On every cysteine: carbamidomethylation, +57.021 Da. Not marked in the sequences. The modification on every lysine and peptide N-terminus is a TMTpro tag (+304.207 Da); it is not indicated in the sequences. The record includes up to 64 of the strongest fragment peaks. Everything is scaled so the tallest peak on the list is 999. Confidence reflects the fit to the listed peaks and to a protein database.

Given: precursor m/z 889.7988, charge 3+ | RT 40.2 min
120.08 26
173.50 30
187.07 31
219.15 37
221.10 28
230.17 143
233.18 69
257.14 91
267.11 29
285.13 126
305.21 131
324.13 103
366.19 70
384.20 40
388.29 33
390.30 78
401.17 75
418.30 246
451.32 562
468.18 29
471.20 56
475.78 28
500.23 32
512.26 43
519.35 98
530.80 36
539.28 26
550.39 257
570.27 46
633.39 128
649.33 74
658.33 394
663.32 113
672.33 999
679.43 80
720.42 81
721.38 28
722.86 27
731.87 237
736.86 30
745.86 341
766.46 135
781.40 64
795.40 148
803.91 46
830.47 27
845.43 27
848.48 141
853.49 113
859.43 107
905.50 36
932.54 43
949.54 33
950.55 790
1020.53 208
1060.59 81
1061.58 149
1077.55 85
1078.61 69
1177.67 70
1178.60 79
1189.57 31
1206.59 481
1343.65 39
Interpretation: LTNSQGDGEHFVQPSSEVK 99%
Molecular formula: C103[13C]14H185N27[15N]4O39; Theoretical neutral mass: 2666.3797 Da; Precursor mass error: -1.9 ppm; Bonds covered: 18 of 18; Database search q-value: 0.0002; Protein's organism: Rattus norvegicus; Precursor neutral mass: 2666.375 Da; Order taken from the database: none
Peaks accounted for:
m/z 451.32: y1
m/z 550.39: y2
m/z 679.43: y3
m/z 766.46: y4
m/z 853.49: y5
m/z 950.55: y6
m/z 475.78: y6(2+)
m/z 1078.61: y7
m/z 1177.67: y8
m/z 418.30: b1
m/z 519.35: b2
m/z 633.39: b3
m/z 720.42: b4
m/z 848.48: b5
m/z 905.50: b6
m/z 1020.53: b7
m/z 1077.55: b8
m/z 1206.59: b9
m/z 1343.65: b10
m/z 672.33: b10(2+)
m/z 745.86: b11(2+)
m/z 795.40: b12(2+)
m/z 859.43: b13(2+)
m/z 932.54: y6-H2O
m/z 1060.59: y7-H2O
m/z 1061.58: y7-NH3
m/z 530.80: y7-H2O(2+)
m/z 830.47: b5-H2O
m/z 1189.57: b9-NH3
m/z 663.32: b10-H2O(2+)
m/z 736.86: b11-H2O(2+)
m/z 390.30: a1
m/z 1178.60: a9
m/z 187.07: int GE
m/z 257.14: int HF-CO
m/z 267.11: int EH
m/z 285.13: int HF
m/z 324.13: int GEH
m/z 384.20: int HFV
m/z 401.17: int PSSE
m/z 471.20: int GEHF
m/z 500.23: int PSSEV
m/z 512.26: int HFVQ
m/z 120.08: imm(F)
m/z 305.21: intact tag

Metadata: Sample organism: Rattus norvegicus. Sample details: material: whole brain. The protein sample was treated with trypsin for digestion. Acquired on Orbitrap Fusion with HCD.